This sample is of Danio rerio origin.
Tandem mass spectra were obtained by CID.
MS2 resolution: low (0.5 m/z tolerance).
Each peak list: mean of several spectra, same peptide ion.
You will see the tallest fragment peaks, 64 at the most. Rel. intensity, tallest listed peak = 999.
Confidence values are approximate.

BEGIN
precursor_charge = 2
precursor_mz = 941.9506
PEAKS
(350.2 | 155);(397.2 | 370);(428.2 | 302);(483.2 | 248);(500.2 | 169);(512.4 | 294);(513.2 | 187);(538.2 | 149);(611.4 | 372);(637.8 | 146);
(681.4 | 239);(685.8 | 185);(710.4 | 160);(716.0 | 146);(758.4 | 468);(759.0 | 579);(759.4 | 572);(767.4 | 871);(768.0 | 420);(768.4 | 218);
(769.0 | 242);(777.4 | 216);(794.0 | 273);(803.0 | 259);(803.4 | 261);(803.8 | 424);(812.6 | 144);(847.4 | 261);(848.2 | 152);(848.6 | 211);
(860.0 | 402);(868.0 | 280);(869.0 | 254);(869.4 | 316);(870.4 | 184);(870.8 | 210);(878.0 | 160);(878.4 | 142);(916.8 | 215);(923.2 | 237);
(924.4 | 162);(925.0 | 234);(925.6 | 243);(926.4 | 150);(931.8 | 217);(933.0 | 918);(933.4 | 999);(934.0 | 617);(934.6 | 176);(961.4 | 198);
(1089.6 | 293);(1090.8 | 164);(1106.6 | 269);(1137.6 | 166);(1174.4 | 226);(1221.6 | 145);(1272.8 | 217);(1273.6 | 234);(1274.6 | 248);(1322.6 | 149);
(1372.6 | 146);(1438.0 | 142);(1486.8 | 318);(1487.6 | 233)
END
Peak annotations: 397.2 y3; 512.4 y4; 611.4 y5; 710.4 y6; 847.4 y7; 1106.6 y9; 1221.6 y10; 1322.6 y11; 767.4 y13^2+; 803.0 y14^2+; 350.2 b3; 777.4 b7; 1486.8 b13; 812.6 b14^2+; 1089.6 y9-NH3; 759.4 b7-H2O; 933.4 precursor-H2O^2+
Candidate: MFAPNTDQMHVVDHLK
Certainty: 0.99
Modifications: none
Monoisotopic mass: 1881.8866 Da
Residues whose order the peaks leave open: M1-F2, P4-N5, Q8-M9, L15-K16